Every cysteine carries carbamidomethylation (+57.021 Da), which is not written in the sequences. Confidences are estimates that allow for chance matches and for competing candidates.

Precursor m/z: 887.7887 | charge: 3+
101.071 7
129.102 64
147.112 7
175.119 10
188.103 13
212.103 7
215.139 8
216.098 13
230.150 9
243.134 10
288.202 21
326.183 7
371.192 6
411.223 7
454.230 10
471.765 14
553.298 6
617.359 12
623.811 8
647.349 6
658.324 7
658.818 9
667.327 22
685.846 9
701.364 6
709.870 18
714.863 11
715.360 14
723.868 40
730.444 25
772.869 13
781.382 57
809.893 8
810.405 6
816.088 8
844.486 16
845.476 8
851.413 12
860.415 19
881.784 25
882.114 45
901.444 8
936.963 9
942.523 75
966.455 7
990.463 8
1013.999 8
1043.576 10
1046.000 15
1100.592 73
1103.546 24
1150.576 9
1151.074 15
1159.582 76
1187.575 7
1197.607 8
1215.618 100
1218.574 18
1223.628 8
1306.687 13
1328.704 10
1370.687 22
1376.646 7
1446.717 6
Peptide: NTKPYRKDENSIN(deam)GTPDITVEIR [0.99]
Modified residues: deamidation on N13
Chemical formula: C113H185N33O41
Matched intensity: 74%
Bond coverage: 13 of 22
Protein: Glycogen debranching enzyme (AGL, P35573)
Taxon: Homo sapiens
Measured neutral mass: 2660.344 Da
Stretches of unproven order: N1-T2, P4-N10, T19-E21
Annotation:
175.119  y1
188.103  a2
215.139  internal IT
216.098  b2
230.150  internal TK
243.134  internal EI
288.202  y2
326.183  b3-H2O
471.765  y8++
617.359  y5
623.811  b10++
658.324  b11-H2O++
658.818  b11-NH3++
667.327  b11++
714.863  b12-H2O++
715.360  b12-NH3++
723.868  b12++
730.444  y6
772.869  b13-NH3++
781.382  b13++
809.893  b14++
816.088  y21+++
845.476  y7
851.413  b15-H2O++
860.415  b15++
881.784  prec-H2O+++
882.114  prec-NH3+++
942.523  y8
966.455  b17++
1013.999  b18-H2O++
1043.576  y9
1100.592  y10
1150.576  y20-H2O++
1151.074  y20-NH3++
1159.582  y20++
1187.575  b21++
1197.607  y11-H2O
1215.618  y11
1223.628  y21++
1328.704  y12

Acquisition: Organism of origin: Homo sapiens. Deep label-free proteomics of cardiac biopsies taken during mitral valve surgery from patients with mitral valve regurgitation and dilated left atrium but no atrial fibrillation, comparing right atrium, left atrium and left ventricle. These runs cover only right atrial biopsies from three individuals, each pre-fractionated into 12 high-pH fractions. Recorded for this sample: material: right atrium biopsy; clinical group: mitral valve regurgitation; fraction: 3. The peptides come from proteins digested with trypsin. Data were collected with HCD fragmentation on Q Exactive.